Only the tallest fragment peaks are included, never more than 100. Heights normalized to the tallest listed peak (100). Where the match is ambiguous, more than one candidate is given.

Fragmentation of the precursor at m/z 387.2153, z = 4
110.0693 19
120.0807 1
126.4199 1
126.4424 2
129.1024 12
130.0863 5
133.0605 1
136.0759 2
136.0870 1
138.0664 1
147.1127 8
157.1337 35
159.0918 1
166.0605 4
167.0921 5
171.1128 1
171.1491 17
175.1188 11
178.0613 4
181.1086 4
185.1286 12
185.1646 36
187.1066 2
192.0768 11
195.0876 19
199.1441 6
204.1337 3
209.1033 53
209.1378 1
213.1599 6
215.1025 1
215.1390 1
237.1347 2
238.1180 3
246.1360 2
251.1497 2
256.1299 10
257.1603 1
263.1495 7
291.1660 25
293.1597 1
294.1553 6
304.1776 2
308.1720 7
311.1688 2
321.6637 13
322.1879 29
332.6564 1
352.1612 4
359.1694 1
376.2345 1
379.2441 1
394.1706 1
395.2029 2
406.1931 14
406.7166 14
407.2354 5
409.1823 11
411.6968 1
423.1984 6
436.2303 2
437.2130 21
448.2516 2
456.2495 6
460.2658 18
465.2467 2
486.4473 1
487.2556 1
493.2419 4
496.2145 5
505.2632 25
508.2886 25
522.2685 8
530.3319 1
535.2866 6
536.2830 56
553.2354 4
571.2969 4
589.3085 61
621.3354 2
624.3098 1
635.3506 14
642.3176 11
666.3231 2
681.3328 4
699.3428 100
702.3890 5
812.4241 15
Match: AHIN(deam)VVVIGHVDSGK
Probability correct: 0.98
Could also be: none in contention
Modifications: deamidation on N4
Error: +0.6 ppm
Share of listed intensity explained: 69%
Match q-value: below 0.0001
Protein's organism: Sordaria macrospora
Measured neutral mass: 1544.832 Da
Peak assignments:
  110.0693 immonium H
  129.1024 y1-H2O
  130.0863 y1-NH3
  147.1127 y1
  171.1128 IG internal
  171.1491 VV-CO internal
  181.1086 a2
  185.1646 VI-CO internal
  187.1066 y2-NH3
  195.0876 y4-NH3^2+
  199.1441 VV internal
  204.1337 y2
  209.1033 b2
  209.1378 HV-CO internal
  213.1599 VI internal
  215.1025 N(deam)V internal
  237.1347 HV internal
  251.1497 HI internal
  291.1660 y3
  294.1553 GHV internal
  304.1776 b3-H2O
  308.1720 IGH internal
  321.6637 y6^2+
  322.1879 b3
  352.1612 HVD internal
  406.1931 y4
  406.7166 y8^2+
  409.1823 GHVD internal
  437.2130 b4
  456.2495 y9^2+
  465.2467 HIN(deam)V internal
  487.2556 y5-H2O
  505.2632 y5
  508.2886 a5
  536.2830 b5
  624.3098 y6-H2O
  635.3506 b6
  642.3176 y6
  681.3328 y7-H2O
  699.3428 y7
  812.4241 y8

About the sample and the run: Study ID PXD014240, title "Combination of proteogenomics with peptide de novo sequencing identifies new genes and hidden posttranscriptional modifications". The sample comes from Sordaria macrospora. Recorded for this sample: strain: R19027 (wild type); genotype: wild type; genome: PRJNA391581; material: mycelium; time: 7 days; medium: BMM liquid medium; method: trypsin digestion, pH 8. Digested with trypsin.